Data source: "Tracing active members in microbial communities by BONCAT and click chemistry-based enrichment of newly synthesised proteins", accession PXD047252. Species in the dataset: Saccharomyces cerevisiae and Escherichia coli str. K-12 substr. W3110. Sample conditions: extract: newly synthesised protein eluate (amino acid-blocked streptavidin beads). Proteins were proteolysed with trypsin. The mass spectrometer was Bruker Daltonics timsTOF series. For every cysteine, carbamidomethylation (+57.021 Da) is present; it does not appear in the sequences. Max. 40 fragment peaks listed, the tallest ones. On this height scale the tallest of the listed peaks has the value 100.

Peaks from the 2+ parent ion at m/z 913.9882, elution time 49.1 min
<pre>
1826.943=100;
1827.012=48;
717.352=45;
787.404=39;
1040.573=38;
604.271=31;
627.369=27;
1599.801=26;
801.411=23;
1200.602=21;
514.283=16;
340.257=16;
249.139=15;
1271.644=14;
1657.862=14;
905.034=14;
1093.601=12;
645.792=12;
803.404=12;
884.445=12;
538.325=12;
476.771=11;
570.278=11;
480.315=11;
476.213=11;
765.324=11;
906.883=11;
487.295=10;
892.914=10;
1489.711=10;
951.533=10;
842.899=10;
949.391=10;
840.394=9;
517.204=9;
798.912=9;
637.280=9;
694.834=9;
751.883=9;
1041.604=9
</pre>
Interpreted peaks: b3 = 340.257, b5-18 = 538.325, y5 = 604.271, b6 = 627.369, y6 = 717.352, b7 = 787.404, b8 = 884.445, y9 = 1040.573, y10 = 1200.602, y11 = 1271.644
Candidates, best first:
1) LLLSEACPLILDYHVA	0.90
Modifications: only the fixed ones
Mass error: -1.6 ppm
Matched intensity: 35%
Backbone bonds with an ion: 7 of 15
Source protein: Adenylosuccinate synthetase (purA, P0A7D6)